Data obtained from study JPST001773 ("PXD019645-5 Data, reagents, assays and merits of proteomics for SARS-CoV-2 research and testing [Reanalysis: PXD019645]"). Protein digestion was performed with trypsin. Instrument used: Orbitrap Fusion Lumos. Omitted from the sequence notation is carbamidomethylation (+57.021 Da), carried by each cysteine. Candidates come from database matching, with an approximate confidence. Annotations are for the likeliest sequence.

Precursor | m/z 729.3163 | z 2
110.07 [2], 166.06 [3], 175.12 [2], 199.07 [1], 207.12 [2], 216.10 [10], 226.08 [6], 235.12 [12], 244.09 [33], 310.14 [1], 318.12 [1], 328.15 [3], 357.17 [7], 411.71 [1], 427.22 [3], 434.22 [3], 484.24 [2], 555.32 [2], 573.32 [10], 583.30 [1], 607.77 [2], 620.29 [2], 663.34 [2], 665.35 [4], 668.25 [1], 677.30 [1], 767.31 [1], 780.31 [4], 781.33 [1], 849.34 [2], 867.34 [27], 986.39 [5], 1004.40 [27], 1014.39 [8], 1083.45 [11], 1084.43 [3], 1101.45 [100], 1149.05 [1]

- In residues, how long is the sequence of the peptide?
  The peptide is 12 residues long.

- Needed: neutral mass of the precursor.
  The neutral mass is 1456.618 Da, from (m/z − 1.00728) × 2.

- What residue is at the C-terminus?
  R, arginine.

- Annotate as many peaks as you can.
  - 110.07: H immonium
- 175.12: y1
- 207.12: PH-CO internal
- 216.10: a2
- 226.08: b2-H2O
- 235.12: PH internal
- 244.09: b2
- 318.12: y2-NH3
- 357.17: b3
- 434.22: y3
- 607.77: y10^2
- 620.29: y5
- 668.25: PHSCGE internal
- 780.31: y6
- 867.34: y7
- 986.39: y8-H2O
- 1004.40: y8
- 1083.45: y9-H2O
- 1084.43: y9-NH3
- 1101.45: y9

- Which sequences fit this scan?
  NEIPHSCGEVCR, firm

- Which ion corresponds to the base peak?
  The peak at m/z 1101.45 is the ion y9, which here means the last 9 residues (PHSCGEVCR), charge 1+.

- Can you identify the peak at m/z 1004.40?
  m/z 1004.40 = y8; the last 8 residues (HSCGEVCR), charge 1+.

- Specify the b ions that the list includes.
  b2 and b3.